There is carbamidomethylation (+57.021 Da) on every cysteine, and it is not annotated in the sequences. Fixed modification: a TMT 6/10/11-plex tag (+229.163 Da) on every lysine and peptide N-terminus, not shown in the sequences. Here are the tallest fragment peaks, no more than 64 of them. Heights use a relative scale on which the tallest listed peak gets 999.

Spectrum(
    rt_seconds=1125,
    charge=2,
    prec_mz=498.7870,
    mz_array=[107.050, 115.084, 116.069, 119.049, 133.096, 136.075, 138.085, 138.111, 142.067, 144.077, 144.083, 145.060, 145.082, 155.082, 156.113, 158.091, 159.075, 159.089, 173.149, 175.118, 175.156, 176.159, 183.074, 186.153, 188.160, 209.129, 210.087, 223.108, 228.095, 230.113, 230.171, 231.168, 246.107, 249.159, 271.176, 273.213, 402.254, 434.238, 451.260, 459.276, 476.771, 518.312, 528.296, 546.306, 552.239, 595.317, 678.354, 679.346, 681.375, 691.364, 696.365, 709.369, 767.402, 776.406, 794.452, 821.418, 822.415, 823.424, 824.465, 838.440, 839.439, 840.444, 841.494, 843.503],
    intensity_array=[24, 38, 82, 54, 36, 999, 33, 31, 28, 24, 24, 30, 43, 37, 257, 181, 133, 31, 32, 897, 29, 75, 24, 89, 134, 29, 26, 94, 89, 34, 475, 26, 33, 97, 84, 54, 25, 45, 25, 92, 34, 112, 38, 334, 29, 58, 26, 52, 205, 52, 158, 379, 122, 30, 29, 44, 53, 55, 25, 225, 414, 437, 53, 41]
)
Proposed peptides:
1. ATGSYIR 0.99
Mods: only the fixed ones
Molecular formula: C41[13C]4H74N11[15N]O13
Calculated mass: 995.5603 Da
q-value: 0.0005
From protein: Ribonucleoside-diphosphate reductase (HaLaN_00482, A0A699YFY4)
Annotation: 136.075 imm(Y), 145.060 internal GS, 158.091 y1-NH3, 159.075 internal TG, 175.118 y1, 228.095 internal TGS-H2O, 230.171 cleaved tag, 246.107 internal TGS, 271.176 y2-NH3, 273.213 a1, 402.254 b2, 434.238 y3-NH3, 451.260 y3, 459.276 b3, 518.312 a4, 528.296 b4-H2O, 546.306 b4, 595.317 y5, 678.354 y6-H2O, 681.375 a5, 691.364 b5-H2O, 696.365 y6, 709.369 b5

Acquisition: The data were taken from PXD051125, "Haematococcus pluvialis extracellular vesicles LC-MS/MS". The study profiles the proteins of extracellular vesicles isolated from the culture medium of the microalga Haematococcus pluvialis at three growth stages (green vegetative motile, green nonmotile, red nonmotile cyst), grown under high light and sodium acetate stress. Two biological replicates per stage were TMT-labelled, pooled, and fractionated by HPLC before LC-MS/MS. The digest was prepared with trypsin.